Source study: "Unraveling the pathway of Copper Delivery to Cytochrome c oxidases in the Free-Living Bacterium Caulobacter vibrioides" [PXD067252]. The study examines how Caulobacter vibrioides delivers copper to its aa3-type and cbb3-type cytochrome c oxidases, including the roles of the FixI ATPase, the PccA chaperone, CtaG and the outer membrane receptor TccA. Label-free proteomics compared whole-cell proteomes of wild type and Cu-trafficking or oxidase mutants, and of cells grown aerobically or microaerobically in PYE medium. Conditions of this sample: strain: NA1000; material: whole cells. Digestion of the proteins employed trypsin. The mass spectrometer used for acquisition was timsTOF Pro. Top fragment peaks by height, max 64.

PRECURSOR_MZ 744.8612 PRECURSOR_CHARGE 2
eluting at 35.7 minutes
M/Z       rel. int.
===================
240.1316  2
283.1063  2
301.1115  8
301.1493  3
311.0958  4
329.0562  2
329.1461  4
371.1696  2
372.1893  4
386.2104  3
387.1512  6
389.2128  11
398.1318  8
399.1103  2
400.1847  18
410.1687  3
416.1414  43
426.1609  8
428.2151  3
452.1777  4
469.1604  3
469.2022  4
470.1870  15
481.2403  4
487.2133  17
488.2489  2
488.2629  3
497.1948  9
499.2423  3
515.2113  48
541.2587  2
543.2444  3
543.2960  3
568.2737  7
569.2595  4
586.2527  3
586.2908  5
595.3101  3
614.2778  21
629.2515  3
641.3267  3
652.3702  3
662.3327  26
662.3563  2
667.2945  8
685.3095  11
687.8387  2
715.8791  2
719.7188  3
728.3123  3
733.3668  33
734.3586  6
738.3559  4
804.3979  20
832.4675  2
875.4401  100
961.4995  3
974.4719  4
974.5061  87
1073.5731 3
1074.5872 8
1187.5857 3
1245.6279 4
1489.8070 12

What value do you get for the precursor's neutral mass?
That works out to 1487.708 Da: (m/z − 1.00728) × 2.

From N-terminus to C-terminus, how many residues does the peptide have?
15 amino acid residues.

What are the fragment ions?
389.2128 → y3
662.3327 → y5
733.3668 → y6
804.3979 → y7
875.4401 → y8
974.5061 → y9
1073.5731 → y10
1245.6279 → y12
301.1115 → b4
416.1414 → b5
515.2113 → b6
614.2778 → b7
685.3095 → b8
372.1893 → y3-17
586.2908 → y11-17(2+)
283.1063 → b4-18
398.1318 → b5-18
497.1948 → b6-18
667.2945 → b8-18
738.3559 → b9-18
487.2133 → a6
329.1461 → internal GGDV

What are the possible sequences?
1. DAGGDVVAAAC(+57.02)IVDR (prob. 99%)

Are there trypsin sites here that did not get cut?
None were missed.

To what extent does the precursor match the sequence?
The mass error is +2.7 ppm, as the calculated m/z is 744.8592.

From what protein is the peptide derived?
Orotate phosphoribosyltransferase (pyrE, B8H621), residues 134 to 148.

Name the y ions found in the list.
y3, y5, y6, y7, y8, y9, y10 and y12.